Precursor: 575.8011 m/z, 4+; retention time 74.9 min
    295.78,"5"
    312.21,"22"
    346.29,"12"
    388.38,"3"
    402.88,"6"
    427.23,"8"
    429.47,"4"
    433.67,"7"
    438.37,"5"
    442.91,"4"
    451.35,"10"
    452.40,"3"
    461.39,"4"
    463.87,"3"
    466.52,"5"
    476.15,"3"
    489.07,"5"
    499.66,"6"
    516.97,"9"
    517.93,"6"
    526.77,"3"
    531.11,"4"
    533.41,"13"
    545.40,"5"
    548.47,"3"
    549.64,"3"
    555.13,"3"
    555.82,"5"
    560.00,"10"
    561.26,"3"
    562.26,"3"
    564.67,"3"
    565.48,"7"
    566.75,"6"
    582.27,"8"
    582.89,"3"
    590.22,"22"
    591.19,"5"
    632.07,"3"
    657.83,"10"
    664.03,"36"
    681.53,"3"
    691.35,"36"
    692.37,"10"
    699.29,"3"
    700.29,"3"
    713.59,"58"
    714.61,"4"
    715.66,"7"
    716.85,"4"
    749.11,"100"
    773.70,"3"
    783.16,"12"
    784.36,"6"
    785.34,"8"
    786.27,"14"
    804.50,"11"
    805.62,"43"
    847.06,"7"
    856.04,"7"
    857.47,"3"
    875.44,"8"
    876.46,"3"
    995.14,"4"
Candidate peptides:
- [+304.2071]-VEVRPM[+15.9949]MYVALTYDHR: 0.80
- [+304.2071]-VEVRPMM[+15.9949]YVALTYDHR: 0.15
Positional isomers that this scan does not fully resolve.
Source protein: Dihydrolipoyllysine-residue succinyltransferase component of 2-oxoglutarate dehydrogenase complex, mitochondrial (DLST, P36957)
Residues: 410-425
Ion assignments, taking the likeliest candidate:
y2: 312.21
y5^2: 346.29
y3: 427.23
b6^2: 516.97
b2: 533.41
b7^2: 582.27
y4: 590.22
y4 13C: 591.19
b8^2: 664.03
y5: 691.35
y5 13C: 692.37
b9^2: 713.59
b10^2: 749.11
y6: 804.50
b11^2: 805.62
b12^2: 856.04
y7-H2O: 857.47
y7: 875.44
y7 13C: 876.46
b14^2: 995.14

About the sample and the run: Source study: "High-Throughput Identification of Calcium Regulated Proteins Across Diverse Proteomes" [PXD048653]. The sample was prepared from Homo sapiens. Proteins were subjected to digestion with trypsin. The instrument in this experiment was Orbitrap Eclipse; ions were fragmented by CID. Fragment masses are of low resolution, good to about 0.5 m/z.